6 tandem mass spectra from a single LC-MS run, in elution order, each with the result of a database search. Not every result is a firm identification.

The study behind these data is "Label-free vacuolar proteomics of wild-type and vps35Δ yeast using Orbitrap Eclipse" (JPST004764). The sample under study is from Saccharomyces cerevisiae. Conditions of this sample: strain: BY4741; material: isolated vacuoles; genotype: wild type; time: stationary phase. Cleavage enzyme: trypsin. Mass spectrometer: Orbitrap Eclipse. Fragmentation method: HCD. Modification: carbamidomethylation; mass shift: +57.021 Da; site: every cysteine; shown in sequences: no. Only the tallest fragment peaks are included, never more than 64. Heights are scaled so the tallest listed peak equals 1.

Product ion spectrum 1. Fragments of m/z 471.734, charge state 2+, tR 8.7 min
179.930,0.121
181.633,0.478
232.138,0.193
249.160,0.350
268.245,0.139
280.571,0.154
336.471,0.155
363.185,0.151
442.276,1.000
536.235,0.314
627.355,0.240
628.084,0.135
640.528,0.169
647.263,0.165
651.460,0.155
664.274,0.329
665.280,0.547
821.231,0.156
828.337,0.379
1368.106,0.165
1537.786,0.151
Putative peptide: EADGQPIGR
Assignment confidence: 70%
Close rivals: none close
Neutral mass: 941.453 Da
Ions assigned: y2 = 232.138 | y7-NH3++ = 363.185 | y4 = 442.276 | y6 = 627.355

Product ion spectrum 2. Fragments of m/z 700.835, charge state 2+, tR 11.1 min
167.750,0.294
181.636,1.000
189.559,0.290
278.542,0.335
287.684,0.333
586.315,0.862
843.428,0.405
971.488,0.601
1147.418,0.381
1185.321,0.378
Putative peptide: VDNTGAEQPENVK
Assignment confidence: 85%
Close rivals: none close
Calculated monoisotopic mass: 1399.6579 Da
Intensity explained: 38%
Neutral mass: 1399.655 Da
Ions assigned: y5 = 586.315 | y7 = 843.428 | y9 = 971.488

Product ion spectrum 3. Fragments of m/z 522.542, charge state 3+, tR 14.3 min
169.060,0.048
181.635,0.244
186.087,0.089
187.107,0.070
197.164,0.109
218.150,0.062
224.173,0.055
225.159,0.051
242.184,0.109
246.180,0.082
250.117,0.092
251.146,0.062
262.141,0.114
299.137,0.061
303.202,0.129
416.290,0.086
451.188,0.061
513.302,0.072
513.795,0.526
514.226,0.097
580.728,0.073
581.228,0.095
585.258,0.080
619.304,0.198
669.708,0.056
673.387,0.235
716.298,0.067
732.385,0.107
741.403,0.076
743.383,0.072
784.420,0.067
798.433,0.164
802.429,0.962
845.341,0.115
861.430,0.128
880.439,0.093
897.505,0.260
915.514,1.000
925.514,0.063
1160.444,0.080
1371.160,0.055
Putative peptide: GANYDAEEMAHDDK
Assignment confidence: 90%
Close rivals: none close
Calculated monoisotopic mass: 1564.6100 Da
Intensity explained: 12%
Neutral mass: 1564.604 Da
Ions assigned: y2 = 262.141 | y4 = 514.226 | y10++ = 580.728 | y10++ isotope = 581.228 | y5 = 585.258 | y6 = 716.298 | y7 = 845.341 | y10 = 1160.444

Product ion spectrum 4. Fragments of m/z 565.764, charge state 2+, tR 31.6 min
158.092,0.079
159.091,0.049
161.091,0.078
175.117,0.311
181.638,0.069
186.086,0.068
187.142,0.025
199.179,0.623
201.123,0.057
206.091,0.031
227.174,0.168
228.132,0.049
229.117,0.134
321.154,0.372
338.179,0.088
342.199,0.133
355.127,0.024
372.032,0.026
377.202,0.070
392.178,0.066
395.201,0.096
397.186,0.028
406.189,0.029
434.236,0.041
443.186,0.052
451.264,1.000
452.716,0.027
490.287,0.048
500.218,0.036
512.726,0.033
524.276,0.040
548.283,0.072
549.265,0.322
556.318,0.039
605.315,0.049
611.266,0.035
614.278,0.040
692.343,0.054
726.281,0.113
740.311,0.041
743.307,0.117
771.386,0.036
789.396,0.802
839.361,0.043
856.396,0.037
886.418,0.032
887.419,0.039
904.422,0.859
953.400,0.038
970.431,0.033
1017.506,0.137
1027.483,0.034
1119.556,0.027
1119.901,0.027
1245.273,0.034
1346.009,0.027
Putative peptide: WAGNANELNAA
Assignment confidence: 80%
Close rivals: none close
Neutral mass: 1129.513 Da
Ions assigned: Imm-W = 159.091 | y2 = 161.091 | b5 = 500.218 | b6 = 614.278 | b7-NH3 = 726.281 | b7 = 743.307 | b8-NH3 = 839.361 | b8 = 856.396 | b9-NH3 = 953.400 | b9 = 970.431

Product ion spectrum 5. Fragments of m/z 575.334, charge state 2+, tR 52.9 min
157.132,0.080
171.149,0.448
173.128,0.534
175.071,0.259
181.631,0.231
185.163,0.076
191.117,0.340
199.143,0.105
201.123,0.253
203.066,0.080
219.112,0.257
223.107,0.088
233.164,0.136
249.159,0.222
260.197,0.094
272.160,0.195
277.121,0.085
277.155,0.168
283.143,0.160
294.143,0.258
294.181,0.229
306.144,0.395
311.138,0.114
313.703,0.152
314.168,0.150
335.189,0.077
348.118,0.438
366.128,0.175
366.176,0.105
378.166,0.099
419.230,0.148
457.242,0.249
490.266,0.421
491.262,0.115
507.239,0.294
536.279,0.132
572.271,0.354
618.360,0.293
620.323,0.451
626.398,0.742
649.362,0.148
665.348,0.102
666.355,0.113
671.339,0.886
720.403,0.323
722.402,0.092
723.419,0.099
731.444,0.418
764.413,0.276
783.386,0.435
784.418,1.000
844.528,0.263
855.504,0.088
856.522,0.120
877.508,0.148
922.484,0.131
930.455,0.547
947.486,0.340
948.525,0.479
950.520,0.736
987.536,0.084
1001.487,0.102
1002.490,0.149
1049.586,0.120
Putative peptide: TGFILKPVFQ
Assignment confidence: 65%
Close rivals: none close
Neutral mass: 1148.653 Da
Ions assigned: y2-NH3 = 277.121 | y2 = 294.143 | b3 = 306.144 | b4 = 419.230 | y4 = 490.266 | y5 = 618.360 | y6 = 731.444 | y7 = 844.528 | b8 = 856.522

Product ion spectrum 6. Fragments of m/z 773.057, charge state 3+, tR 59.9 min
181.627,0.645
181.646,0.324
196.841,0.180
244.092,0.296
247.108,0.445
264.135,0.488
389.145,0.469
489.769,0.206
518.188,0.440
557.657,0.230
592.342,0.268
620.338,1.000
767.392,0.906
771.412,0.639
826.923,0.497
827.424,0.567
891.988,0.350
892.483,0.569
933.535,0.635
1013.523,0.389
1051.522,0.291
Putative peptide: QYNEIQGWDHLSLLPTFGAK
Assignment confidence: 90%
Close rivals: none close
Calculated monoisotopic mass: 2316.1539 Da
Intensity explained: 76%
Neutral mass: 2316.149 Da
Ions assigned: int NE = 244.092 | a2 = 264.135 | b3-NH3 = 389.145 | b4-NH3 = 518.188 | y11++ = 592.342 | y6 = 620.338 | prec-NH3+++ = 767.392 | y14++ = 771.412 | y15-NH3++ = 826.923 | y15-NH3++ isotope = 827.424 | y16++ = 891.988 | y16++ isotope = 892.483 | y9 = 933.535 | y18++ = 1013.523